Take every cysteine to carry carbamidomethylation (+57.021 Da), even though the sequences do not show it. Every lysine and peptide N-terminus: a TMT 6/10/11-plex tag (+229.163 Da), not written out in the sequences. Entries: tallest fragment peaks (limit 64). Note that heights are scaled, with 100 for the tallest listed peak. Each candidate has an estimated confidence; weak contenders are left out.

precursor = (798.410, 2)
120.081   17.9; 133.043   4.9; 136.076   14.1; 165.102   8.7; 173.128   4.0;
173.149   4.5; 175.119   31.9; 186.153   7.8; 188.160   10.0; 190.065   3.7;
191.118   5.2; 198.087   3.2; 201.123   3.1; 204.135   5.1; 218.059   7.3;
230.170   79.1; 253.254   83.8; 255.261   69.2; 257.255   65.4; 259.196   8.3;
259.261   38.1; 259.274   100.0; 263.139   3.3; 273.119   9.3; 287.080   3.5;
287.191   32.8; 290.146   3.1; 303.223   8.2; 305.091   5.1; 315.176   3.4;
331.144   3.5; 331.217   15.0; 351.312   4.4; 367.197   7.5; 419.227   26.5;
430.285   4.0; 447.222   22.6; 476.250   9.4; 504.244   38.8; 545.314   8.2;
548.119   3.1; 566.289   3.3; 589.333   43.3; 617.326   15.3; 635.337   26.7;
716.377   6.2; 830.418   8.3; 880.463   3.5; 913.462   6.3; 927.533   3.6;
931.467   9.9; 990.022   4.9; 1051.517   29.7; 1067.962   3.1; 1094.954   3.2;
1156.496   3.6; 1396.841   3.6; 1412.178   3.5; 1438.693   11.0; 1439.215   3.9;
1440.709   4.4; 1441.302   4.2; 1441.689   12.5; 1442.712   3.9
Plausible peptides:
* TVDGGGNTVYLDR	90%
Mods: only the fixed ones; Formula: C65[13C]4H111N18[15N]O24; Theoretical neutral mass: 1594.8154 Da; Intensity explained: 24%; Cleavages seen: 9 of 12; Precursor neutral mass: 1594.805 Da; Residues the ladder does not order: Y10-L11
Fragment matches:
- 136.08: Y immonium
- 175.12: y1
- 230.17: tag ion
- 273.12: y2-17
- 290.15: y2
- 303.22: a1
- 331.22: b1
- 430.29: b2
- 545.31: b3
- 566.29: y4
- 716.38: b6
- 830.42: b7
- 913.46: b8-18
- 931.47: b8
- 1051.52: y10

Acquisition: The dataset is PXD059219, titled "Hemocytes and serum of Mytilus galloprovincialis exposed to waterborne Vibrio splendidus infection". The sample was taken from Mytilus galloprovincialis. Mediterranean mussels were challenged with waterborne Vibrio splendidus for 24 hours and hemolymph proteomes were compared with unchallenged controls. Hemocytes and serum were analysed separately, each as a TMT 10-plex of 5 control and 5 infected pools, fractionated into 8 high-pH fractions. Sample details: run type: fraction series; material: hemocytes; tmt mix: 5 control and 5 Vibrio splendidus infected pools; fraction: high pH fraction 3. Peptides were generated by digestion with trypsin. Spectra were acquired on LTQ Orbitrap Elite.